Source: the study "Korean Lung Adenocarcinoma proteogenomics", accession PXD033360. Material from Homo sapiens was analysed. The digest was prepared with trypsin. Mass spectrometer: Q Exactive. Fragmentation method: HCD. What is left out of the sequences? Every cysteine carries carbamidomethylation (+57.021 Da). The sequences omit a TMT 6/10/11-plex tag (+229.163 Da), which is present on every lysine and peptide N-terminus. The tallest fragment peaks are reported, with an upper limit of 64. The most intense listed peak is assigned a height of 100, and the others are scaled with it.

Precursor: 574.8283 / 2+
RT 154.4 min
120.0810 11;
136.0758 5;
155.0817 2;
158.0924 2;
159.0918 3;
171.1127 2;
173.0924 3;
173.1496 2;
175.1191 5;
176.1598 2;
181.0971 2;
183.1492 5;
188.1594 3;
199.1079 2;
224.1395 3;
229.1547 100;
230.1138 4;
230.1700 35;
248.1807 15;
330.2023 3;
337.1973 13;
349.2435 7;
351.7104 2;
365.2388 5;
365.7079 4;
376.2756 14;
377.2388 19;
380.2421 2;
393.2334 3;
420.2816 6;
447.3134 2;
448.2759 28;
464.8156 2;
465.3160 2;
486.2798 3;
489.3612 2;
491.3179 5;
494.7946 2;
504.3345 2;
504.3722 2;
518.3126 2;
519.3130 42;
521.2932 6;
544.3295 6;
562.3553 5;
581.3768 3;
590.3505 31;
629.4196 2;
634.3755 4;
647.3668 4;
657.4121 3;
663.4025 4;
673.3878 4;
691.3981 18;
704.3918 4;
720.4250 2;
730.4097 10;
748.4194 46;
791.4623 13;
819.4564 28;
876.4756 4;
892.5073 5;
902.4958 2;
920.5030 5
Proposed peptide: FAAATGATPI [99%]
Chemical formula: C50[13C]4H86N11[15N]O15; Calculated mass: 1147.6440 Da; Cleavages seen: 8 of 9; Observed mass: 1147.642 Da; Specificity: one end was not made by the enzyme
Peak assignments: y2 = 229.1547, y3 = 330.2023, b1 = 377.2388, b2 = 448.2759, b3 = 519.3130, b4 = 590.3505, b5 = 691.3981, b6 = 748.4194, b7 = 819.4564, b8 = 920.5030, b5-H2O = 673.3878, b6-H2O = 730.4097, b8-H2O = 902.4958, a1 = 349.2435, a2 = 420.2816, a3 = 491.3179, a4 = 562.3553, a5 = 663.4025, a6 = 720.4250, a7 = 791.4623, a8 = 892.5073, internal AT-H2O = 155.0817, internal TP-CO = 171.1127, internal AT = 173.0924, internal TP-H2O = 181.0971, internal TP = 199.1079, internal ATG = 230.1138, immonium F = 120.0810, intact tag = 230.1700